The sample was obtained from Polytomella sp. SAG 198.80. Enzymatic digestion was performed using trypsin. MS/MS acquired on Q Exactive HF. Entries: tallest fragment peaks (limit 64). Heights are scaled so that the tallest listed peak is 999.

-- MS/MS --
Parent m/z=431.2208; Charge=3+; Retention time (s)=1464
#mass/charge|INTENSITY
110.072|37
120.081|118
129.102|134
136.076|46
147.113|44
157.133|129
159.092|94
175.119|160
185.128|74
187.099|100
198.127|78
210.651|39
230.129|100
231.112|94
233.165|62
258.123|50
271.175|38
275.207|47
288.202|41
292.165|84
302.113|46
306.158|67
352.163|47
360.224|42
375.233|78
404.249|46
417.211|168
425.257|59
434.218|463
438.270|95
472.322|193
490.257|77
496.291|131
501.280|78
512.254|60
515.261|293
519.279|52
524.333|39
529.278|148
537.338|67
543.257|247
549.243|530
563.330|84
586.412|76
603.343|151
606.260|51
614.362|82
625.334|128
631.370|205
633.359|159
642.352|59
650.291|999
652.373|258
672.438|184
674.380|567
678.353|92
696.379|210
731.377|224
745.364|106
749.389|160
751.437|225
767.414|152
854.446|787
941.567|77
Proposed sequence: KVDWLTDQMR
Match confidence: almost certain
Modifications: none
Formula: C56H90N16O17S
Theoretical neutral mass: 1290.6391 Da
Precursor error: +1.2 ppm
Intensity explained: 29%
Bond coverage: 6 of 9
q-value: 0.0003
Neutral mass: 1290.641 Da
Stretches of unproven order: K1-W4
Interpreted peaks: 159.092 imm W, 175.119 y1, 306.158 y2, 434.218 y3, 501.280 a4, 512.254 b4-NH3, 529.278 b4, 549.243 y4, 625.334 b5-NH3, 650.291 y5, 745.364 y6-H2O